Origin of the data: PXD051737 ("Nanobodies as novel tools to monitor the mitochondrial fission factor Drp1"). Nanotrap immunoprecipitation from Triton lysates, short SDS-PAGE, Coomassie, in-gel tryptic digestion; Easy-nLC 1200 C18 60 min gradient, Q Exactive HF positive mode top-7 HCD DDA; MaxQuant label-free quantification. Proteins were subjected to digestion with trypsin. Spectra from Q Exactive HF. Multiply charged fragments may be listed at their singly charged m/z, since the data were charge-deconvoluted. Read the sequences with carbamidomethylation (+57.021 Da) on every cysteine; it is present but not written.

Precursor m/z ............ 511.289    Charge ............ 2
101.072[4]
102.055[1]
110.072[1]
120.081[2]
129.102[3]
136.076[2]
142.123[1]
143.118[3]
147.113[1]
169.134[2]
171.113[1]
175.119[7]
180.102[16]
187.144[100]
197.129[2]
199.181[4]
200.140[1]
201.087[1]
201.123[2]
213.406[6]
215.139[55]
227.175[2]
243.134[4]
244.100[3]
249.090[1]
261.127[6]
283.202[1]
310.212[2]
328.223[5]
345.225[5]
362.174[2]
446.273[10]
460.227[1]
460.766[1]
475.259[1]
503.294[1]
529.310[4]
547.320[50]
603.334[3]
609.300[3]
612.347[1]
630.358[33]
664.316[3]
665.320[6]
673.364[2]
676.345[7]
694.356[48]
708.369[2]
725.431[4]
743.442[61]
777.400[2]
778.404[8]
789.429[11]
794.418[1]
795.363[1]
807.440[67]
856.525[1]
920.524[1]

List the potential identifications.
1. TIIQDYIR [strong]

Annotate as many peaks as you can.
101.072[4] immonium Q
102.055[1] ?
110.072[1] ?
120.081[2] ?
129.102[3] ?
136.076[2] immonium Y
142.123[1] ?
143.118[3] ?
147.113[1] ?
169.134[2] ?
171.113[1] ?
175.119[7] y1
180.102[16] ?
187.144[100] a2
197.129[2] b2-H2O
199.181[4] internal II-CO
200.140[1] ?
201.087[1] ?
201.123[2] ?
213.406[6] ?
215.139[55] b2
227.175[2] internal II
243.134[4] ?
244.100[3] ?
249.090[1] ?
261.127[6] ?
283.202[1] ?
310.212[2] b3-H2O
328.223[5] b3
345.225[5] ?
362.174[2] ?
446.273[10] ?
460.227[1] ?
460.766[1] y7^2
475.259[1] ?
503.294[1] ?
529.310[4] ?
547.320[50] ?
603.334[3] ?
609.300[3] ?
612.347[1] ?
630.358[33] ?
664.316[3] ?
665.320[6] ?
673.364[2] ?
676.345[7] y5-H2O
694.356[48] y5
708.369[2] ?
725.431[4] ?
743.442[61] ?
777.400[2] ?
778.404[8] ?
789.429[11] y6-H2O
794.418[1] ?
795.363[1] ?
807.440[67] y6
856.525[1] ?
920.524[1] y7